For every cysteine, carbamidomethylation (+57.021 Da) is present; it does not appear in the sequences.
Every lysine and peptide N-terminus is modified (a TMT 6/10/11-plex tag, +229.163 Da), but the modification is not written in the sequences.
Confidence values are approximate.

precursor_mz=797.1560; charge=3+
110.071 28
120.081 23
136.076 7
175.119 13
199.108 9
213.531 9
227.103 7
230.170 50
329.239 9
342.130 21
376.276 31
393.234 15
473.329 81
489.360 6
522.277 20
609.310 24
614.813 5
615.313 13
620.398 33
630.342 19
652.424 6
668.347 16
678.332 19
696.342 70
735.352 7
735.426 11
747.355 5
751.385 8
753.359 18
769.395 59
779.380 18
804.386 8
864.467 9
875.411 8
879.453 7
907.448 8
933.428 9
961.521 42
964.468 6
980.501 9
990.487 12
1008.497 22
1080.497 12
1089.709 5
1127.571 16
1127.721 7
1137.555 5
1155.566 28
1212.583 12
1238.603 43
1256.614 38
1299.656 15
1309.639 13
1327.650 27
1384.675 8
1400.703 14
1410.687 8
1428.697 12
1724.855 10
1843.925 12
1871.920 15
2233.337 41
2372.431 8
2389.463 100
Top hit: VKEQLAFQVEQVKR [0.60]
Measured neutral mass: 2388.446 Da
What each peak is: 175.119 y1 | 329.239 b1 | 1127.721 b6 | 2389.463 parent | 120.081 imm(F) | 230.170 intact tag

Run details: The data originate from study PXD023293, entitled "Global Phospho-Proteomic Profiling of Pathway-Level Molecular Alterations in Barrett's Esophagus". Organism: Homo sapiens. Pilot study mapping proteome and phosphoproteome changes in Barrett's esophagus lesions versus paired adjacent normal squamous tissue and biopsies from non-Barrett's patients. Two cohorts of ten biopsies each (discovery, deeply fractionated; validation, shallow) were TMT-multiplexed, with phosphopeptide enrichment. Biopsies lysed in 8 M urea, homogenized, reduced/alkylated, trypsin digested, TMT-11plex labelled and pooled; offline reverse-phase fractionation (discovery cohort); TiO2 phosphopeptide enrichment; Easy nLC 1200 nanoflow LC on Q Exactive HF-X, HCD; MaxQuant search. Experimental condition: material: esophageal biopsy; multiplexed: Barrett's esophagus, paired adjacent normal and non-Barrett's control biopsies. Cleaved with trypsin. What were the spectra measured on? Q Exactive HF-X. Multiply charged fragments may be listed at their singly charged m/z, since the data were charge-deconvoluted.